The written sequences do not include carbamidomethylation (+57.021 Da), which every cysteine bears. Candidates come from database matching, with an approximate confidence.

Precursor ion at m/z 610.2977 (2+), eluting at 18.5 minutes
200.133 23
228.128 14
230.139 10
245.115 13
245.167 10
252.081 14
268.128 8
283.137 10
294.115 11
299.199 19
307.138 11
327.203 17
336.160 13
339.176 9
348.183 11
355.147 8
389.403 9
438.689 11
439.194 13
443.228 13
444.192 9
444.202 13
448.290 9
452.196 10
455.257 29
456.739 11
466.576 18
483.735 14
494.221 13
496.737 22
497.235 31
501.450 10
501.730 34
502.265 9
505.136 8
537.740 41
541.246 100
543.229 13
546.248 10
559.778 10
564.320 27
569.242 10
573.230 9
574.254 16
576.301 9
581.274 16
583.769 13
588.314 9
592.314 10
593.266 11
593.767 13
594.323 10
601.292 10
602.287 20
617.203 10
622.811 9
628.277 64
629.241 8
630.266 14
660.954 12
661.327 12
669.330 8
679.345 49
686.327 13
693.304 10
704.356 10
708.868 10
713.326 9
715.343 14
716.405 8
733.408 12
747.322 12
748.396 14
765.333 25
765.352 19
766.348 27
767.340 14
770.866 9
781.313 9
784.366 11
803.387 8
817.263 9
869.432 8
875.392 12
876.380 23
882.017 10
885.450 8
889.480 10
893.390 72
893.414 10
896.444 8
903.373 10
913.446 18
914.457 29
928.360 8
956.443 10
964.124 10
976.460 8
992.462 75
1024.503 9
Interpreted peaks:
y2 307.138
y3 444.202
y4 541.246
y5 628.277
y6 765.352
y7 893.414
y8 992.462
y8++ 496.737
b2 228.128
b3 327.203
b4 455.257
b5 592.314
b6 679.345
b8 913.446
y6-H2O 747.322
y7-H2O 875.392
y7-NH3 876.380
y7-NH3++ 438.689
b6-H2O 661.327
b8-NH3 896.444
a5 564.320
precursor-H2O++ 601.292
First choice: NIVQHSPHCK (99%)
Mods: only the fixed ones
Molecular formula: C51H82N18O15S
Calculated mass: 1218.5928 Da
Error: -9.8 ppm
Share of listed intensity explained: 35%
Cleavages seen: 7 of 9
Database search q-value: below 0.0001
Neutral mass: 1218.581 Da
Peptide ends: one end was not made by the enzyme

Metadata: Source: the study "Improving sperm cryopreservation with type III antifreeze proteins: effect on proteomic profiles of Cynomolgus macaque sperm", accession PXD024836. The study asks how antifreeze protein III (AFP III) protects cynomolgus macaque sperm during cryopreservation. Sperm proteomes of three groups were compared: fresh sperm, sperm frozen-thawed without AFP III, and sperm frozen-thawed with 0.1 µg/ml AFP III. Experimental condition: organism: Macaca fascicularis; material: sperm. Protein digestion was performed with trypsin. Spectrometer: timsTOF Pro.